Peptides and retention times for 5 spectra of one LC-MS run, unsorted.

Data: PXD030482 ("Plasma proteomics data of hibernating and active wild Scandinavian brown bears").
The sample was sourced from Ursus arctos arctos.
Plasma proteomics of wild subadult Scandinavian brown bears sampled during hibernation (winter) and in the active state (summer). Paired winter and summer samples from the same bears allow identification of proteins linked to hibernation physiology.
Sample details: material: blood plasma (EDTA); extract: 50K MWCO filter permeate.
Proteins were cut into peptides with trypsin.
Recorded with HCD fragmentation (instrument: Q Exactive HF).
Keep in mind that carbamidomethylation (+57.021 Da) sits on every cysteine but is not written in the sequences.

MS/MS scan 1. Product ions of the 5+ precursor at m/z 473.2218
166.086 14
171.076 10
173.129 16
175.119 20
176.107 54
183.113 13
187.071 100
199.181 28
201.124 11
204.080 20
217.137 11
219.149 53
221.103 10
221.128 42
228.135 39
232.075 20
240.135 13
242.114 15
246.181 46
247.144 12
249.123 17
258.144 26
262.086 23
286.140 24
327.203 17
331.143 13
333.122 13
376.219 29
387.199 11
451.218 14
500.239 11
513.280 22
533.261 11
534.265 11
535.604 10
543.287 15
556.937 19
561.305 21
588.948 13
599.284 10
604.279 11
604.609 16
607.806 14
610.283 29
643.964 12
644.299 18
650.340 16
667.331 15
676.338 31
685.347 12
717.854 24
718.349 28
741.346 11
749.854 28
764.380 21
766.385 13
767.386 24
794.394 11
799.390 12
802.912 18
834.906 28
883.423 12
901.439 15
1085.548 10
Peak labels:
- y3, 376.219
- y4, 513.280
- y5, 650.340
- y6, 764.380
- y7, 901.439
- y9 2+, 543.287
- y10 2+, 607.806
- y11 2+, 676.338
- y12 2+, 749.854
- y12 3+, 500.239
- y13 2+, 799.390
- y13 3+, 533.261
- y14 2+, 834.906
- y14 3+, 556.937
- y15 3+, 610.283
- y16 3+, 643.964
- b2, 187.071
- b3, 286.140
- y7-H2O, 883.423
- y11-H2O 2+, 667.331
- y12-CH4SO 2+, 717.854
- y12-NH3 2+, 741.346
- y13-CH4SO 2+, 767.386
- y14-CH4SO 2+, 802.912
- a3, 258.144
- CA-CO internal, 204.080
- VF-CO internal, 219.149
- FT-CO internal, 221.128
- CA internal, 232.075
- VF internal, 247.144
- FT internal, 249.123
- TC internal, 262.086
- CAV internal, 331.143
- TCA internal, 333.122
- y16 3+ 13C, 644.299
Putative peptide: GEVFTCAVM(ox)HEALHNHHTQK - 0.99
Eluted at 22.1 min

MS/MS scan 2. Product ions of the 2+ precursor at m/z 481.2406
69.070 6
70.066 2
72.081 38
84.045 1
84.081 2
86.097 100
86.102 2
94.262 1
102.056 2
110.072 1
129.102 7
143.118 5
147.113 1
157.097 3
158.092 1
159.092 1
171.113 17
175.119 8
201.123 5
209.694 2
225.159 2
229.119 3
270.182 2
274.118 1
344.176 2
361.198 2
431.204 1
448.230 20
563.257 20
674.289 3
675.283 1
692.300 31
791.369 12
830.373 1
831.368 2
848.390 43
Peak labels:
- y1, 175.119
- y2, 361.198
- y3, 448.230
- y4, 563.257
- y5, 692.300
- y6, 791.369
- y7, 848.390
- b2, 171.113
- b3, 270.182
- y1-NH3, 158.092
- y2-NH3, 344.176
- y3-NH3, 431.204
- y5-H2O, 674.289
- y7-H2O, 830.373
- y7-NH3, 831.368
- a2, 143.118
- GV-CO internal, 129.102
- GV internal, 157.097
- VE-CO internal, 201.123
- VE internal, 229.119
- SW internal, 274.118
- immonium V, 72.081
- immonium E-H2O, 84.045
- immonium L/I, 86.097
- immonium E, 102.056
- immonium W, 159.092
Putative peptide: IGVEDSWR - 0.99
Eluted at 26.2 min

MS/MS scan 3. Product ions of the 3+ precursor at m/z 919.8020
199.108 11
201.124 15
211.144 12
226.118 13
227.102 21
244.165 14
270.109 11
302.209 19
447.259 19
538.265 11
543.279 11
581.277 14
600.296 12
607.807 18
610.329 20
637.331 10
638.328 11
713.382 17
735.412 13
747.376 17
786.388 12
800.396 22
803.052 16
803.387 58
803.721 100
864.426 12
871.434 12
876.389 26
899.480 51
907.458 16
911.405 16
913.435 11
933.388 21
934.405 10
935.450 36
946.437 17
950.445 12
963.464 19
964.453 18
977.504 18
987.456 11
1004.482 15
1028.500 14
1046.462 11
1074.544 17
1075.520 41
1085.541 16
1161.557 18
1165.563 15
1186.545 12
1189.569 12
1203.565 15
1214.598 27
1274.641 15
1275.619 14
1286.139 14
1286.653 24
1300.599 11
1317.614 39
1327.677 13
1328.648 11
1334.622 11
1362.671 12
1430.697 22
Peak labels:
- y4, 447.259
- y5, 610.329
- y6, 747.376
- y8, 1004.482
- y9, 1075.520
- y9 2+, 538.265
- y10, 1203.565
- y11, 1317.614
- y12, 1430.697
- y22 2+, 1286.139
- b8, 786.388
- b9, 899.480
- b10 2+, 543.279
- b11, 1214.598
- b11 2+, 607.807
- b12, 1327.677
- b19 2+, 1074.544
- y8-NH3, 987.456
- y10-NH3, 1186.545
- y11-NH3, 1300.599
- y16-H2O 2+, 977.504
- b3-H2O, 226.118
Putative peptide: SVGGKEDLIWELLNQAQEHYGKDK - 0.99
Eluted at 44.0 min

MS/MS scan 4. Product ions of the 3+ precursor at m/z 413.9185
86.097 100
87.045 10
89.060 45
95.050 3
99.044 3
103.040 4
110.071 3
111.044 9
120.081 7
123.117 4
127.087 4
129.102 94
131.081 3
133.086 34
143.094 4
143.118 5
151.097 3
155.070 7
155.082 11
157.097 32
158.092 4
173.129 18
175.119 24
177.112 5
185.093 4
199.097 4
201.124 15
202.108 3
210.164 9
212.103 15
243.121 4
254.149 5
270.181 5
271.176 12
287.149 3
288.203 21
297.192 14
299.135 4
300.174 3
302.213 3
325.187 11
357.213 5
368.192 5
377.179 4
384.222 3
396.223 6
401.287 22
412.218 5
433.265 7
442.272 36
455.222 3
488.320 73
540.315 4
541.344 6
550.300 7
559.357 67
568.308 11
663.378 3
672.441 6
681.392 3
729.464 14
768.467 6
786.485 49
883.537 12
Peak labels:
- y1, 175.119
- y2, 288.203
- y3, 401.287
- y4, 488.320
- y5, 559.357
- y6, 672.441
- y7, 729.464
- y8, 786.485
- y9, 883.537
- y9 2+, 442.272
- b2, 157.097
- b3, 270.181
- b4, 357.213
- b7, 568.308
- b8, 681.392
- y1-NH3, 158.092
- y2-NH3, 271.176
- y5-H2O, 541.344
- y8-H2O, 768.467
- y9-H2O 2+, 433.265
- b7-H2O, 550.300
- b8-H2O, 663.378
- a2, 129.102
- a7, 540.315
- PG-CO internal, 127.087
- PG internal, 155.082
- LS-CO internal, 173.129
- SP internal, 185.093
- LS internal, 201.124
- PGG internal, 212.103
- SPGG internal, 299.135
- PGGL internal, 325.187
- PGGLA internal, 396.223
- immonium L/I, 86.097
Putative peptide: GVLSPGGLASLLR - 0.99
Eluted at 37.7 min

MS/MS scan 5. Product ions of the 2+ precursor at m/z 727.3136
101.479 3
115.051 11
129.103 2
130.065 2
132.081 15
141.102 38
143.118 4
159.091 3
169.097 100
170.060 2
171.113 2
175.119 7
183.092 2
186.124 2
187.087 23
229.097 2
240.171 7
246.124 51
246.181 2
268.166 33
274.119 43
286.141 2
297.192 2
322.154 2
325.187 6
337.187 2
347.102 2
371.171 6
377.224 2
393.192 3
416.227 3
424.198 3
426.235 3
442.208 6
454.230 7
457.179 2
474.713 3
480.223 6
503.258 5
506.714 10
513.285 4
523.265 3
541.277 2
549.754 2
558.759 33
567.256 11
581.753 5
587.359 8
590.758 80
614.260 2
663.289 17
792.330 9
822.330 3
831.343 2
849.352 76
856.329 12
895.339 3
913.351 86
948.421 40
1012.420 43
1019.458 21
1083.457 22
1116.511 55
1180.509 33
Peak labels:
- y1, 175.119
- y2, 322.154
- y3, 393.192
- y4, 480.223
- y5, 567.256
- y7, 856.329
- y8, 913.351
- y8 2+, 457.179
- y9, 1012.420
- y9 2+, 506.714
- y10, 1083.457
- y11, 1180.509
- y11 2+, 590.758
- b2, 274.119
- b3, 371.171
- b4, 442.208
- b5, 541.277
- y4-CH4SO, 416.227
- y5-CH4SO, 503.258
- y6-CH4SO, 663.289
- y7-CH4SO, 792.330
- y8-CH4SO, 849.352
- y8-H2O, 895.339
- y9-CH4SO, 948.421
- y9-CH4SO 2+, 474.713
- y10-CH4SO, 1019.458
- y11-CH4SO, 1116.511
- y11-CH4SO 2+, 558.759
- y11-H2O 2+, 581.753
- b4-H2O, 424.198
- b5-H2O, 523.265
- a2, 246.124
- a5, 513.285
- PA-CO internal, 141.102
- AV-CO internal, 143.118
- PA internal, 169.097
- AV internal, 171.113
- PAV internal, 268.166
- VGE internal, 286.141
- PAVG internal, 325.187
- GEC internal, 347.102
- PAVGE internal, 454.230
- PAVGEC internal, 614.260
- immonium W, 159.091
Putative peptide: SWPAVGECSSAM(ox)R - 0.99
Eluted at 24.5 min